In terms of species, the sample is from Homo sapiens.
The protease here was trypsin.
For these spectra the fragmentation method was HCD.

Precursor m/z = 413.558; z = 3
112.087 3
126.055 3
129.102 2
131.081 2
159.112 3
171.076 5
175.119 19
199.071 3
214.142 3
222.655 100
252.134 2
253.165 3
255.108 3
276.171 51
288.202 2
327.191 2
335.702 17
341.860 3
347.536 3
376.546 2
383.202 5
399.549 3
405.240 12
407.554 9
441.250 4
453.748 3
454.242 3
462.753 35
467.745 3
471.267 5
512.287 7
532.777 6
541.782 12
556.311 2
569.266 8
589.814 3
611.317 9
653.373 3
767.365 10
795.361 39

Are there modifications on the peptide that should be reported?
Yes, report cyclisation to pyroglutamate on the N-terminus.

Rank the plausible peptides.
[-17.0265]-QSVDRPELRR [95%]

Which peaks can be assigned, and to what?
222.655 → y3++
795.361 → b7
462.753 → y7-NH3++
175.119 → y1
335.702 → y5++
405.240 → y6-NH3++
767.365 → a7
407.554 → precursor-H2O+++
569.266 → b5
512.287 → y8-NH3++
532.777 → b9++
471.267 → y7++
383.202 → internal RPE
171.076 → a2
214.142 → y3-NH3++
653.373 → y5-NH3
199.071 → b2
112.087 → R-NH3 immonium
347.536 → y8+++
376.546 → y9+++
327.191 → y5-NH3++